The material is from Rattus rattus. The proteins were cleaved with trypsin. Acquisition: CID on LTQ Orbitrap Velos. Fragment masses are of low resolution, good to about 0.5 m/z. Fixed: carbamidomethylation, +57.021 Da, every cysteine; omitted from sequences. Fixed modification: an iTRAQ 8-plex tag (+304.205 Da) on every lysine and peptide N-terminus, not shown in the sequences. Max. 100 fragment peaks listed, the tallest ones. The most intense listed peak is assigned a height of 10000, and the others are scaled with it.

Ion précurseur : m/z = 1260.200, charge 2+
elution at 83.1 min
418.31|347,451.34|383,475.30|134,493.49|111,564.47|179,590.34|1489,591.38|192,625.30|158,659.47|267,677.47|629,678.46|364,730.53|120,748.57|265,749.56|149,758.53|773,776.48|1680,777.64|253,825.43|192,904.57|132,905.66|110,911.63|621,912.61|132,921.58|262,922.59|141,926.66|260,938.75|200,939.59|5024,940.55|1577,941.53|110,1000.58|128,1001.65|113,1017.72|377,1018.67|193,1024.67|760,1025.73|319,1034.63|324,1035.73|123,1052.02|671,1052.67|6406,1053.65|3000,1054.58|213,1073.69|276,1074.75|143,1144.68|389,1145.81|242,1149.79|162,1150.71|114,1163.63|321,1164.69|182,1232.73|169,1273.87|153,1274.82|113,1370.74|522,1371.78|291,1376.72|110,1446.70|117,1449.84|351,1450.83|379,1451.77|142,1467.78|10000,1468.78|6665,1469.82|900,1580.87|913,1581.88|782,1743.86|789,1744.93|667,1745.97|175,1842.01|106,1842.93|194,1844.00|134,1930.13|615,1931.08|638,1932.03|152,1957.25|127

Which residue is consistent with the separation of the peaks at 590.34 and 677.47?
Gap: 87.13 | Match: serine (S) | Residue mass: 87.03

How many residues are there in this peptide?
The peptide has 17 residues.

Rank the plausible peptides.
LGDSVYLPPEAFTFNIK - near certain, 99%

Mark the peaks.
418.31 [b1], 451.34 [y1], 590.34 [b3], 591.38 [b3 iso1], 659.47 [b4-H2O], 677.47 [b4], 678.46 [y3], 748.57 [a5], 758.53 [b5-H2O], 776.48 [b5], 777.64 [b5 iso1], 911.63 [a6], 921.58 [b6-H2O], 922.59 [b6-H2O iso1], 926.66 [y5], 939.59 [b6], 940.55 [b6 iso1], 1024.67 [a7], 1034.63 [b7-H2O], 1035.73 [b7-H2O iso1], 1052.67 [b7], 1053.65 [b7 iso1], 1073.69 [y6], 1074.75 [y6 iso1], 1144.68 [y7], 1145.81 [y7 iso1], 1370.74 [y9], 1371.78 [y9 iso1], 1449.84 [y10-H2O], 1450.83 [y10-NH3], 1451.77 [y10-NH3 iso1], 1467.78 [y10], 1468.78 [y10 iso1], 1580.87 [y11], 1581.88 [y11 iso1], 1743.86 [y12], 1744.93 [y12 iso1], 1842.01 [b14], 1930.13 [y14], 1931.08 [y14 iso1]

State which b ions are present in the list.
b1, b3, b4, b5, b6, b7 and b14.

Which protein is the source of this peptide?
DNA (cytosine-5)-methyltransferase 1 (Dnmt1, Q9Z330, Rattus norvegicus), residues 939 to 955.

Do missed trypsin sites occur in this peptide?
None were missed.